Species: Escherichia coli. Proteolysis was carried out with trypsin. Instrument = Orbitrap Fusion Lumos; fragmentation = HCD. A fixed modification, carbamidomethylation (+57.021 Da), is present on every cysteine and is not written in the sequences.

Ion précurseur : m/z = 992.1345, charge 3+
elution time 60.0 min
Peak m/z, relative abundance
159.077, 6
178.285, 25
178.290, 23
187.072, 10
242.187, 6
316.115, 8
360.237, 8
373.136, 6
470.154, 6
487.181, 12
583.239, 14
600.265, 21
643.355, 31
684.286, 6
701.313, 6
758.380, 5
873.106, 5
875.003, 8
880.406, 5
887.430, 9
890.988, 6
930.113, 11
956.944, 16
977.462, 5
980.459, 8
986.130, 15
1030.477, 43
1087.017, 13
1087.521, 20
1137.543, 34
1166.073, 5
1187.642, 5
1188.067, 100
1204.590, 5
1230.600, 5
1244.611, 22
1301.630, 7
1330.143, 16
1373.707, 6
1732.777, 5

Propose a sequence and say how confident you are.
{"DAEGNITTIFCTYDADTLSKDPADGRK": "99%"}

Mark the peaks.
  159.08 a2+
  187.07 b2+
  316.12 b3+
  360.24 y3+
  373.14 b4+
  470.15 b5-NH3+
  487.18 b5+
  583.24 b6-NH3+
  600.27 b6+
  643.36 y6+
  684.29 b7-NH3+
  701.31 b7+
  758.38 y7+
  930.11 y25+++
  956.94 y17++
  986.13 parent-H2O+++
  1030.48 y18++
  1087.02 y19++
  1087.52 y19++ isotope
  1137.54 y20++
  1187.64 y11+
  1188.07 y21++
  1244.61 y22++
  1301.63 y23++
  1330.14 y24++
  1373.71 y13+